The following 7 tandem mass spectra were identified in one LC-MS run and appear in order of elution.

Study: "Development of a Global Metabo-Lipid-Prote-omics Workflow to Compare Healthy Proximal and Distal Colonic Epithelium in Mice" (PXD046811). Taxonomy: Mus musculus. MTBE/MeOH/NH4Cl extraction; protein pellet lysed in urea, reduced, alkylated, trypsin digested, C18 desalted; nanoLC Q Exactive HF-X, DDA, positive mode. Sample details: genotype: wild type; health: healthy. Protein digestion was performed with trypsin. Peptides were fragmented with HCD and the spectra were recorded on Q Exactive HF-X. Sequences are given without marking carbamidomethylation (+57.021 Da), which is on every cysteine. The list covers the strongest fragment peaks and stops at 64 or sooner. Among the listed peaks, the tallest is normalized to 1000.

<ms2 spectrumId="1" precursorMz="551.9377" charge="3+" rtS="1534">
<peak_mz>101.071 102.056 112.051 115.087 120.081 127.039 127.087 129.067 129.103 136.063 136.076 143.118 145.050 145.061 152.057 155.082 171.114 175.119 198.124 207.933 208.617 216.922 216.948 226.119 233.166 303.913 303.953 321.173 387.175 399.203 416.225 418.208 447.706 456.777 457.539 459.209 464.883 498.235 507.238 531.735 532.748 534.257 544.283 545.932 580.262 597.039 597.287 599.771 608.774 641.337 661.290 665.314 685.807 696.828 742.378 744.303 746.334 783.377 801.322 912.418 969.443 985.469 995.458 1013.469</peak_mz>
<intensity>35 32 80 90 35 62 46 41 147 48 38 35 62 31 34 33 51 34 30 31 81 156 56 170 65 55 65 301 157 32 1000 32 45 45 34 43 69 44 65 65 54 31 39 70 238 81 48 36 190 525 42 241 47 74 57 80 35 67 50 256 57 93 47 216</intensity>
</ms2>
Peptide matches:
#1 SGGPRPSGSETPQPSGR	0.90
Fragment annotation: 416.225 (y4), 641.337 (y6), 321.173 (y6++), 912.418 (b10), 1013.469 (b11), 226.119 (int PQ), 985.469 (a11), 208.617 (y4++), 545.932 (prec-H2O+++), 783.377 (b9), 507.238 (b11++), 742.378 (y7), 995.458 (b11-H2O), 127.087 (int GP-CO), 447.706 (b10-H2O++), 498.235 (b11-H2O++), 544.283 (y5), 101.071 (imm. Q), 175.119 (y1), 155.082 (int GP), 102.056 (imm. E), 399.203 (y4-NH3), 145.061 (b2), 198.124 (int PQ-CO)

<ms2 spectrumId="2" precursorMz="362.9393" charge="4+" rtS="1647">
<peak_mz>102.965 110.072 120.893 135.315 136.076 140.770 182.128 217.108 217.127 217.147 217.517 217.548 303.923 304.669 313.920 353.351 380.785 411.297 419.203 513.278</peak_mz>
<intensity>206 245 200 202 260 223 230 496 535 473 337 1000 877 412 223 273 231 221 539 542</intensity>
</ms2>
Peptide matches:
#1 LRQDVNDYNRR	0.90
Fragment annotation: 513.278 (b4), 419.203 (y6++), 304.669 (y4++), 136.076 (imm. Y)

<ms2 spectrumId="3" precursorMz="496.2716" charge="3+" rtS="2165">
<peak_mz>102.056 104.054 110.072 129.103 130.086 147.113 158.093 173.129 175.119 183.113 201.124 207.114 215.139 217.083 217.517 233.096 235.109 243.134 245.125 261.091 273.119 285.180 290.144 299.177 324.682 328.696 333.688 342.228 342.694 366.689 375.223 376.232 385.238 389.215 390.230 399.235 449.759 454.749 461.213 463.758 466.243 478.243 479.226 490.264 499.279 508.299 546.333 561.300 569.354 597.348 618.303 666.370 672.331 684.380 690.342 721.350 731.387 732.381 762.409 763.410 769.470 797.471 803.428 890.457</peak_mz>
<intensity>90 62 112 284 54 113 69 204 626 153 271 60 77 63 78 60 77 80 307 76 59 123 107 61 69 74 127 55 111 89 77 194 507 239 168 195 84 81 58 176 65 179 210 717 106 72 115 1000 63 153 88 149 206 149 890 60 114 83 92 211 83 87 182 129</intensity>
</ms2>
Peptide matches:
#1 GRKPSASLEATVDR	0.99
Fragment annotation: 561.300 (y5), 690.342 (y6), 490.264 (y4), 175.119 (y1), 201.124 (int SL), 389.215 (y3), 672.331 (y6-H2O), 173.129 (int SL-CO), 399.235 (b8++), 803.428 (y7), 463.758 (b9++), 390.230 (b8-H2O++), 183.113 (int SL-H2O), 597.348 (b6), 666.370 (b7-H2O), 684.380 (b7), 890.457 (y8), 333.688 (b7-H2O++), 342.694 (b7++), 290.144 (y2), 499.279 (b10++), 102.056 (imm. E), 797.471 (b8), 769.470 (a8), 454.749 (b9-H2O++), 243.134 (int LE), 215.139 (int LE-CO), 508.299 (b5-H2O), 158.093 (y1-NH3), 569.354 (a6), 299.177 (b6++), 273.119 (y2-NH3), 342.228 (b3)

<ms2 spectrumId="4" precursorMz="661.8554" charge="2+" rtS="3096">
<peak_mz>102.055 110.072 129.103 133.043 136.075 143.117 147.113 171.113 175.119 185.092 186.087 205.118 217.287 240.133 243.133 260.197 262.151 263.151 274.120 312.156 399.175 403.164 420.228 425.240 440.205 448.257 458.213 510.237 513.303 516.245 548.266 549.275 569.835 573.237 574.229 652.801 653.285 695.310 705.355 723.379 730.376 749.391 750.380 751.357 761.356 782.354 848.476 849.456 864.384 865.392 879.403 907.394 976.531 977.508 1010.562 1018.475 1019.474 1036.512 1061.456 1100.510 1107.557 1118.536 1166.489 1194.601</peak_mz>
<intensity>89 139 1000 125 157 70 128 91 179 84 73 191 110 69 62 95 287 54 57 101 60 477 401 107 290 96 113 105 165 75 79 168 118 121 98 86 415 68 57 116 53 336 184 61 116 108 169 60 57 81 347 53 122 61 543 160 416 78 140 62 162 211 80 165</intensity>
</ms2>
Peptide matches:
#1 KSMQVTVLTCR	0.90
Fragment annotation: 749.391 (y6), 175.119 (y1), 848.476 (y7), 549.275 (y4), 1194.601 (y10), 1107.557 (y9), 133.043 (imm. C(cam)), 976.531 (y8), 458.213 (b4-NH3)

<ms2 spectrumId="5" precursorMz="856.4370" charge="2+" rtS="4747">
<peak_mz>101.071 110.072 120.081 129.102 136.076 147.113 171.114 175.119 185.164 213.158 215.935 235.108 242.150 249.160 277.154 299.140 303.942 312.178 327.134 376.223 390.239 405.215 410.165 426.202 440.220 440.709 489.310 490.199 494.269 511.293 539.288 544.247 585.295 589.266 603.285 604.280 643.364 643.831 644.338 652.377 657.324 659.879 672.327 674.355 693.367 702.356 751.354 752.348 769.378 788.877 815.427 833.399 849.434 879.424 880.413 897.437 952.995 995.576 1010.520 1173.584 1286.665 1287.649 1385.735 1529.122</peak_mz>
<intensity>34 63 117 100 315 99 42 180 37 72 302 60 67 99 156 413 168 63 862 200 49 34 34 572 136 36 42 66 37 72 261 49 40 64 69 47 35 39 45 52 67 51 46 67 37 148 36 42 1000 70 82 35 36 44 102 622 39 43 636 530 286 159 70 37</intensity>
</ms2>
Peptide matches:
#1 YYVLYIQPSCIHR	0.99
Fragment annotation: 769.378 (y6), 327.134 (b2), 1010.520 (y8), 897.437 (y7), 426.202 (b3), 1173.584 (y9), 299.140 (a2), 136.076 (imm. Y), 1286.665 (y10), 539.288 (b4), 376.223 (int YVL), 175.119 (y1), 277.154 (int LY), 702.356 (b5), 440.220 (y7-H2O++), 880.413 (y7-NH3), 249.160 (int LY-CO), 815.427 (b6), 213.158 (int VL), 511.293 (a4), 1385.735 (y11), 242.150 (int IQ), 674.355 (a5), 110.072 (imm. H), 312.178 (y2), 390.239 (int LYI), 672.327 (y5), 644.338 (y10++ isotope), 879.424 (y7-H2O), 489.310 (int VLYI), 752.348 (y6-NH3), 585.295 (y4), 643.831 (y10++), 185.164 (int VL-CO), 693.367 (y11++), 440.709 (y7-NH3++), 101.071 (imm. Q), 405.215 (int YIQ)

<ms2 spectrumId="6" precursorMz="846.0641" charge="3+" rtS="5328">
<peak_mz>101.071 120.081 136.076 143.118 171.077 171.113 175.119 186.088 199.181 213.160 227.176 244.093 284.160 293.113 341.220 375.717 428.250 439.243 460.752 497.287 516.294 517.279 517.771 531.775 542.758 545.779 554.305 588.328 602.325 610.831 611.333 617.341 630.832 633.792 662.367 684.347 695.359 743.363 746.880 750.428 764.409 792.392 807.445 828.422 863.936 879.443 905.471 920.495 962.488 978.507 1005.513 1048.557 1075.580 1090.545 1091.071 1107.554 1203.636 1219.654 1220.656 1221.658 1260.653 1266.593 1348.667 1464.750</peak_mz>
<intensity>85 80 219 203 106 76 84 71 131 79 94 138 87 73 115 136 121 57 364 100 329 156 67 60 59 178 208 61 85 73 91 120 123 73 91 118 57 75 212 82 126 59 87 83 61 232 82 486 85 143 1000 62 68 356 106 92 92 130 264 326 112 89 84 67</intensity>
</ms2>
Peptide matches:
#1 ITYHPDGPEGQAYEVDFTPPFR	0.90
Fragment annotation: 516.294 (y4), 879.443 (y7), 136.076 (imm. Y), 978.507 (y8), 764.409 (y6), 617.341 (y5), 1107.554 (y9), 101.071 (imm. Q), 175.119 (y1), 120.081 (imm. F), 633.792 (b12++)

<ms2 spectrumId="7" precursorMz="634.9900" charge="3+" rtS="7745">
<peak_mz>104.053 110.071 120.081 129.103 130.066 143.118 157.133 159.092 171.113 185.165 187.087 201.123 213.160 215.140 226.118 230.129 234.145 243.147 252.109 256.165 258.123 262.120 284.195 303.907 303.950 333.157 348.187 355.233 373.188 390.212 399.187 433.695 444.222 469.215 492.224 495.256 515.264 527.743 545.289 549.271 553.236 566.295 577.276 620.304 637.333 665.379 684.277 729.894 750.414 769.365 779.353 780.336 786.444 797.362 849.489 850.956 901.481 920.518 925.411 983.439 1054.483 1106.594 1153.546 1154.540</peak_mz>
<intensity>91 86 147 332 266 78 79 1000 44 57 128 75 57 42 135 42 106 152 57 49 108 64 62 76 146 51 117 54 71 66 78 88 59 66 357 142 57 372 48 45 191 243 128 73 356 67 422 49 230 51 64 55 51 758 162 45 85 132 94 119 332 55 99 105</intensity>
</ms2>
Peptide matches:
#1 HNATEMIWAVLAAFNKS	0.99
Fragment annotation: 159.092 (imm. W), 797.362 (b7), 684.277 (b6), 527.743 (b9++), 492.224 (b8++), 637.333 (y6), 1054.483 (b9), 566.295 (y5), 750.414 (y7), 553.236 (b5), 849.489 (y8), 243.147 (int NK), 120.081 (imm. F), 495.256 (y4), 920.518 (y9), 577.276 (b10++), 983.439 (b8), 348.187 (y3), 258.123 (int WA), 234.145 (y2), 1154.540 (b10 isotope), 1153.546 (b10), 104.053 (imm. M), 110.071 (imm. H), 143.118 (int AV-CO), 399.187 (b7++), 620.304 (y6-NH3), 390.212 (int FNK), 779.353 (b7-H2O), 262.120 (int FN), 284.195 (int AVL), 185.165 (int VL-CO), 252.109 (b2), 213.160 (int VL), 1106.594 (y10), 780.336 (b7-NH3), 355.233 (int AVLA), 333.157 (int AFN), 769.365 (a7), 256.165 (int LAA), 545.289 (y10-NH3++), 549.271 (y5-NH3), 171.113 (int AV), 230.129 (int WA-CO)